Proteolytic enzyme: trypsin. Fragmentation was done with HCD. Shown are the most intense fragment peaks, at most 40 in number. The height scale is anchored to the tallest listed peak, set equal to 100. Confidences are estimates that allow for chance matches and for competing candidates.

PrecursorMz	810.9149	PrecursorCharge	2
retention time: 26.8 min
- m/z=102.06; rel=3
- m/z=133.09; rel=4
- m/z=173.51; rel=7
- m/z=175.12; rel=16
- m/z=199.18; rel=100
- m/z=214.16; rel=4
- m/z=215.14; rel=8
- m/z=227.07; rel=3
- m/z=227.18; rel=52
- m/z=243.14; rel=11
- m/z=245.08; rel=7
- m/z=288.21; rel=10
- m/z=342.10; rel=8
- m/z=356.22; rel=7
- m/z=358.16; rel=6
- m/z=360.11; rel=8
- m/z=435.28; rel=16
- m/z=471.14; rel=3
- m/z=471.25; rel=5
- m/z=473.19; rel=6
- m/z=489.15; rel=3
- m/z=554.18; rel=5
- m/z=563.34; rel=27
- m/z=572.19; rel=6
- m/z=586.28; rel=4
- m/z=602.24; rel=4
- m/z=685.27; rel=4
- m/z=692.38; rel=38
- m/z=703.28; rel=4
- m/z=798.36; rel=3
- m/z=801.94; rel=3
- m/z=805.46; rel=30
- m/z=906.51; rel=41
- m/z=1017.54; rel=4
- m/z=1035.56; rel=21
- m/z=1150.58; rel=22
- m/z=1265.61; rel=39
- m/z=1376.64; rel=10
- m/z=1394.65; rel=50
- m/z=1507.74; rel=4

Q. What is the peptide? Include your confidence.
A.
- LLEDDETLEQFLR (very strong)

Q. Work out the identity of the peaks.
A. {"y(1) +R": 175.12, "y(2) +L": 288.21, "y(3) +F": 435.28, "y(4) +Q": 563.34, "y(5) +E": 692.38, "y(6) +L": 805.46, "y(7) +T": 906.51, "y(8) +E": 1035.56, "y(9) +D": 1150.58, "y(10) +D": 1265.61, "y(11) +E": 1394.65, "y(12) +L": 1507.74, "b(2) +LL": 227.18, "b(3) +E": 356.22, "b(4) +D": 471.25, "b(5) +D": 586.28, "y(8)-H2O": 1017.54, "y(11)-H2O": 1376.64, "b(7)-H2O": 798.36, "a(2)": 199.18, "internal TL": 215.14, "internal ED-H2O": 227.07, "internal LE": 243.14, "internal ED": 245.08, "internal EDD-H2O": 342.10, "internal LED": 358.16, "internal EDD": 360.11, "internal LEDD": 473.19, "internal EDDE": 489.15, "imm. E": 102.06}

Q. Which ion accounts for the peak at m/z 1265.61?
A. m/z 1265.61 is labelled y(10), which refers to the last 10 residues (DDETLEQFLR), charge 1+.

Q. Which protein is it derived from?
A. Fimbrin (SAC6, P32599), residues 274 to 286.

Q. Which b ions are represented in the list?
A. b2, b3, b4 and b5.

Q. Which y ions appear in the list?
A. y1, y2, y3, y4, y5, y6, y7, y8, y9, y10, y11 and y12.